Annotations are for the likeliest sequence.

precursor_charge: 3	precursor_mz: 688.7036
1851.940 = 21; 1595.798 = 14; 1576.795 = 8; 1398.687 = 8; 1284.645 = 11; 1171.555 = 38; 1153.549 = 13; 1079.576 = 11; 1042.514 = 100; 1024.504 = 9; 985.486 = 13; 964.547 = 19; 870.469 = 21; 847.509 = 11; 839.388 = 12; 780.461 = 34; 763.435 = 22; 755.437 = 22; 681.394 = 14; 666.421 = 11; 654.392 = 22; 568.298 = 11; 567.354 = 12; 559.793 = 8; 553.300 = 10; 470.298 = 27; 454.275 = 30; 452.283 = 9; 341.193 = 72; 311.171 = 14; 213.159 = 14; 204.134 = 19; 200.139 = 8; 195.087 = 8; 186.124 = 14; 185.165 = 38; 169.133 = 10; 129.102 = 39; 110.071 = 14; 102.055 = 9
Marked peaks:
* 204.134 = y2 +GK
* 341.193 = y3 +H
* 454.275 = y4 +I
* 654.392 = y6 +SL
* 755.437 = y7 +T
* 870.469 = y8 +D
* 985.486 = y9 +D
* 1042.514 = y10 +G
* 1171.555 = y11 +E
* 1284.645 = y12 +L
* 1398.687 = y13 +N
* 1851.940 = y17
* 213.159 = b2 +VL
* 470.298 = b4 +KE
* 567.354 = b5 +P
* 666.421 = b6 +V
* 780.461 = b7 +N
* 129.102 = y1-H2O
* 186.124 = y2-H2O
* 1024.504 = y10-H2O
* 1153.549 = y11-H2O
* 1576.795 = y15-H2O
* 452.283 = b4-H2O
* 763.435 = b7-NH3
* 185.165 = a2
* 195.087 = internal-HG
* 311.171 = internal-PVN
* 553.300 = internal-PVNLE
* 102.055 = imm. E
* 110.071 = imm. H
Rank 1: VLKEPVNLEGDDTSLIHGK (0.99)
Elemental formula: C90H150N24O31
Monoisotopic mass: 2063.0899 Da
Cleavages seen: 14 of 18
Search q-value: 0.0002

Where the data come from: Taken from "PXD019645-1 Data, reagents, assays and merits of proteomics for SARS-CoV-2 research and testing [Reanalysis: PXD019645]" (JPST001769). Digest: trypsin. The peptides were measured on Orbitrap Fusion Lumos.